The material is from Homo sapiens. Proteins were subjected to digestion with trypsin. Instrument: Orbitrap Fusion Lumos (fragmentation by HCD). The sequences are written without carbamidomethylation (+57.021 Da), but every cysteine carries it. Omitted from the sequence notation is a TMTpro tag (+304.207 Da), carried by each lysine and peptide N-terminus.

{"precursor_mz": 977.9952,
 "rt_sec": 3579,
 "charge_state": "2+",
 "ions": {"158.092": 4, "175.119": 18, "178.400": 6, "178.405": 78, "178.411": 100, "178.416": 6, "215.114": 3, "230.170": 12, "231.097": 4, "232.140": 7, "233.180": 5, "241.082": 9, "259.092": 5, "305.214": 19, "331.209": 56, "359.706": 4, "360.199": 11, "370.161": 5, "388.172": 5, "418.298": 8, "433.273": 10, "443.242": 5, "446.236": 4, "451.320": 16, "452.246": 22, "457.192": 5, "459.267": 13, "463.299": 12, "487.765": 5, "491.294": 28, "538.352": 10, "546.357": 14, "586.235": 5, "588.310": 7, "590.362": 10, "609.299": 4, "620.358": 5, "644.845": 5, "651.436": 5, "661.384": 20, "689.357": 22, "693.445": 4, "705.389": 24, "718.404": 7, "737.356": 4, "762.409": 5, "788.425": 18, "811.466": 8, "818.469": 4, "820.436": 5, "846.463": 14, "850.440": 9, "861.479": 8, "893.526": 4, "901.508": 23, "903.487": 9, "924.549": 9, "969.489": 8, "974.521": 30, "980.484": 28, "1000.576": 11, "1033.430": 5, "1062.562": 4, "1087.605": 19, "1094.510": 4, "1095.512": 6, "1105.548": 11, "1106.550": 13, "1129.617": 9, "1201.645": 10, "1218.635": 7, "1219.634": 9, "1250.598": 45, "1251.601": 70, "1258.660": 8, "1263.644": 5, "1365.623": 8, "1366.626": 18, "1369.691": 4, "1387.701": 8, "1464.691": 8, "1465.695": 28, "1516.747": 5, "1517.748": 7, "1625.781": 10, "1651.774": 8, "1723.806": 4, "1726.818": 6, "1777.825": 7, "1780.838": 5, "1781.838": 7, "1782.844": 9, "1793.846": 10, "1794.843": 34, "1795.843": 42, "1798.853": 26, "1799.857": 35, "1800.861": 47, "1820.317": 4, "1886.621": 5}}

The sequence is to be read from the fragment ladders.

The precursor's neutral mass is 1953.976 Da, given m/z 977.9952 and charge 2+.

From the C-terminus, the y series, with water plus one proton (19.018) as its origin:
y1 175.119: +156.101 = R
y2 232.140: +57.021 = G
y3 331.209: +99.069 = V
y4 446.236: +115.027 = D
y5 609.299: +163.063 = Y
y6 737.356: +128.057 = Q
y7 850.440: +113.084 = L/I
y9 1094.510: +244.070 = a gap consistent with D + E, or M(+15.99) + P
y? 1250.598: +156.088 = a gap consistent with R, or G + V
y? 1365.623: +115.025 = D
y? 1464.691: +99.068 = V
MH+ exceeds the last y ion by 490.29, corresponding to W with the terminal +304.21

The b series goes from the N-terminus, and its starting value is a proton (1.007):
b1 491.294: +490.287 = W with the terminal +304.21
b2 590.362: +99.068 = V
b3 705.389: +115.027 = D
b4 762.409: +57.020 = G
b5 861.479: +99.070 = V
b7 1105.548: +244.069 = a gap consistent with D + E, or M(+15.99) + P
b8 1218.635: +113.087 = L/I

So far the sequence reads WVDGV<gap 244.069>LQYDVGR, with masses in place of the unread parts. I and L are not distinguished.

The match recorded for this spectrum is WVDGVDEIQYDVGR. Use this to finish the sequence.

Gap 244.069 -> DE (244.070)
Whole peptide: calculated 1953.976 Da, measured 1953.976.

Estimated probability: 99%
Assignments:
  331.209 y3+
  1250.598 y11+
  491.294 b1+
  705.389 b3+
  305.214 intact tag
  175.119 y1+
  1106.550 b7+ iso1
  463.299 a1+
  1105.548 b7+
  590.362 b2+
  1219.634 b8+ iso1
  850.440 y7+
  969.489 p-NH3++
  1365.623 y12+
  1464.691 y13+
  861.479 b5+
  1218.635 b8+
  232.140 y2+
  762.409 b4+
  1094.510 y9+
  609.299 y5+
  158.092 y1-NH3+
  446.236 y4+
  737.356 y6+
  215.114 y2-NH3+